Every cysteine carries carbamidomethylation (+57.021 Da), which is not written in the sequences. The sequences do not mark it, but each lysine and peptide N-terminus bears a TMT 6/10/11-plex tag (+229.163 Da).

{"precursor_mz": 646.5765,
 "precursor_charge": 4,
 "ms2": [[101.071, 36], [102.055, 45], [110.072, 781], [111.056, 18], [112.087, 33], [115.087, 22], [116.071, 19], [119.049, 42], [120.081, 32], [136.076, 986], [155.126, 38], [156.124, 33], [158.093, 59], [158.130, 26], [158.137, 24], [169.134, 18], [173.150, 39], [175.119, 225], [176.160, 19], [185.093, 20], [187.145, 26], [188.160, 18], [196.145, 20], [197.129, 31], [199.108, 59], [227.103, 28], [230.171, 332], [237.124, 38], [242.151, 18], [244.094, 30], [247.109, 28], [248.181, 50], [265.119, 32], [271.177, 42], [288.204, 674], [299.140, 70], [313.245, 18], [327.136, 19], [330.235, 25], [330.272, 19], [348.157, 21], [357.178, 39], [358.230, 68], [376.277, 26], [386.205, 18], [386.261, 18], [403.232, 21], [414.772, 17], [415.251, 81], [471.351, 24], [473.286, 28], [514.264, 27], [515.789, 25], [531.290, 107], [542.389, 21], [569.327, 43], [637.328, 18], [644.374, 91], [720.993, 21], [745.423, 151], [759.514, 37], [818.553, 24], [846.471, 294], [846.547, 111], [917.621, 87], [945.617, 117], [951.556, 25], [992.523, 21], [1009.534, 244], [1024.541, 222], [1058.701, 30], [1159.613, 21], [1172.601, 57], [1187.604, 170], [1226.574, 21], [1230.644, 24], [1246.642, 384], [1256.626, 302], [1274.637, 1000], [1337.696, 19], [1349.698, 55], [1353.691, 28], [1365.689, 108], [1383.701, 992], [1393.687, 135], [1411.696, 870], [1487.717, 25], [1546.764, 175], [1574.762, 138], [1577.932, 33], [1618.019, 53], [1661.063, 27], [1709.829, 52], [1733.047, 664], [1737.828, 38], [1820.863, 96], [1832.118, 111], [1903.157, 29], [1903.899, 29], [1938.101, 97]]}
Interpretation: QGPGPSRDYSHYYTTIQDLR, firm
Chemical formula: C111[13C]4H172N31[15N]O36
Precursor mass error: +2.0 ppm
Matched intensity: 78%
Bond coverage: 15 of 19
Protein: Keratin, type I cytoskeletal 19 (KRT19, P08727)
Residues: 119-138
Measured neutral mass: 2582.277 Da
Order taken from the database: P3-G4, P5-D8
Fragment assignments:
mz,ion
1274.64,b10
1383.70,a11
136.08,imm(Y)
1411.70,b11
110.07,imm(H)
288.20,y2
1246.64,a10
230.17,cleaved tag
1256.63,b10-H2O
846.47,y7
1009.53,y8
175.12,y1
1024.54,b8
1546.76,a12
1187.60,b9
745.42,y6
1574.76,b12
1393.69,b11-H2O
531.29,y4
1820.86,b14-H2O
644.37,y5
415.25,b2
299.14,int(YY-CO)
358.23,b1
158.09,y1-NH3
1172.60,y9
1709.83,a13
569.33,b4
271.18,y2-NH3
357.18,int(IQD)
1737.83,b13
237.12,int(YT-CO)
101.07,imm(Q)
112.09,imm(R-NH3)
265.12,int(YT)
244.09,int(QD)
247.11,int(YT-H2O)
514.26,y4-NH3
330.24,a1
1159.61,a9
403.23,y3
185.09,int(PS)
327.14,int(YY)
386.21,y3-NH3
242.15,int(IQ)

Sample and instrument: Biological source: Homo sapiens. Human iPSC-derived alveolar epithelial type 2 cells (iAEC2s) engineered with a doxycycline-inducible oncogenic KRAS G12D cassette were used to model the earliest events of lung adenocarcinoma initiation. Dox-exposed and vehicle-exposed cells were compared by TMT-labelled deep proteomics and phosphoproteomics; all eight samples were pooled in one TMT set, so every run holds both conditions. Sample details: strain: iPSC line with NKX2-1 GFP and SFTPC tdTomato reporters; material: iPSC-derived alveolar epithelial type 2 cells; genotype: doxycycline-inducible KRAS G12D in AAVS1; extract: whole proteome; tmt mix: doxycycline vs vehicle. The protease here was trypsin. Spectra were acquired on Q Exactive HF-X. Charge deconvolution was applied to those fragments whose charge was readable.